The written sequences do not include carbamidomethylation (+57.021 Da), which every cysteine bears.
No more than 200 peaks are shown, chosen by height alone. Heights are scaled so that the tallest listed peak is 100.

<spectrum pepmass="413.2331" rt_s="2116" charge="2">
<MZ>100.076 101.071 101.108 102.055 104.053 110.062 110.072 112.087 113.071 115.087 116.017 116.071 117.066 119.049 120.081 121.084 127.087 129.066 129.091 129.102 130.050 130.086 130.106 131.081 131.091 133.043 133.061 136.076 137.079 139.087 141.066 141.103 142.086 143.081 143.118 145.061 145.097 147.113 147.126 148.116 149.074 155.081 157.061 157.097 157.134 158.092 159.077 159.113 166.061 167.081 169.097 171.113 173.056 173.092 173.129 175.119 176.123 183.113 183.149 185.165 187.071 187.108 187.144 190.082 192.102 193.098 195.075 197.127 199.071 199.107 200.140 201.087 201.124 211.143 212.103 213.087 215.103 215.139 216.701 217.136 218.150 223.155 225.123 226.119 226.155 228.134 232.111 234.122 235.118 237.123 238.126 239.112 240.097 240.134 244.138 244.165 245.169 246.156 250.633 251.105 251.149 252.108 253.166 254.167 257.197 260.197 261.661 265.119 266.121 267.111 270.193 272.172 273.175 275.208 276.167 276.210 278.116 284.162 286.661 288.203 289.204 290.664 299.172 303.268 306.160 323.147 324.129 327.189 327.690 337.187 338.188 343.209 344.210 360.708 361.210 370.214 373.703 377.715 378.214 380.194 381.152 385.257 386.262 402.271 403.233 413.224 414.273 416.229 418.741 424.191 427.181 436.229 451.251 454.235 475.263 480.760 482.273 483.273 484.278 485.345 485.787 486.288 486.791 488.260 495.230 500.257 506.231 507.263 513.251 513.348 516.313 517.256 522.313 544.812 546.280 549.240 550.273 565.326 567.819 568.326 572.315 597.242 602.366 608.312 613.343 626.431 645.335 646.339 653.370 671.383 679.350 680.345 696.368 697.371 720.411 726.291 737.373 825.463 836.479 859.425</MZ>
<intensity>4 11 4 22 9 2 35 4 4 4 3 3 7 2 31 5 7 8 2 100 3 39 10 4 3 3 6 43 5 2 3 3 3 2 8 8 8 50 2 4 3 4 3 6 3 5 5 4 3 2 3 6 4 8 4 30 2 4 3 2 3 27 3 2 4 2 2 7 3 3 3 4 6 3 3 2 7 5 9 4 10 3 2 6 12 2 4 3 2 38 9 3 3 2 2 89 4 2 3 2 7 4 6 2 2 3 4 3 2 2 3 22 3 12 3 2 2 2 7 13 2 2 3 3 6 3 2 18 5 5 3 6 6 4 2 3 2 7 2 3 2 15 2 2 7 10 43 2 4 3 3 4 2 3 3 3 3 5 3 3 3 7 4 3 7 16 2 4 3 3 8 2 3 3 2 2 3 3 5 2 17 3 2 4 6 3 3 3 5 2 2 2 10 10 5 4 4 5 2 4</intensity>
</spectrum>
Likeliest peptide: ATHNALAK [secure]
Molecular formula: C35H60N12O11
Theoretical neutral mass: 824.4505 Da
Explained intensity: 26%
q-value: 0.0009
Observed mass: 824.452 Da
Residues the ladder does not order: none
Peak identities: 101.108: K immonium, 110.072: H immonium, 129.102: y1-18, 130.086: y1-17, 130.106: y1-18 iso1, 131.091: y1-17 iso1, 145.097: a2, 147.113: y1, 148.116: y1 iso1, 155.081: b2-18, 173.092: b2, 200.140: y2-18, 201.124: y2-17, 218.150: y2, 239.112: b5-18(2+), 299.172: internal NAL, 323.147: internal HNA, 327.189: y6(2+), 327.690: y6(2+) iso1, 377.715: y7(2+), 378.214: y7(2+) iso1, 402.271: y4, 424.191: b4, 436.229: internal HNAL, 495.230: b5, 516.313: y5, 608.312: b6, 653.370: y6, 679.350: b7

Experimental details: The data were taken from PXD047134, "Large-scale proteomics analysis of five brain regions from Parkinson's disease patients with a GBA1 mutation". Species of origin: Homo sapiens. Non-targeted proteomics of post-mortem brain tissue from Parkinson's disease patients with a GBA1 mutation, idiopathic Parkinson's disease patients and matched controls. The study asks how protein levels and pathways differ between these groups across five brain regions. Sample details: material: brain tissue; clinical group: idiopathic Parkinson's disease. Proteolysis: trypsin. Tandem mass spectra were obtained on Q Exactive HF by means of HCD fragmentation.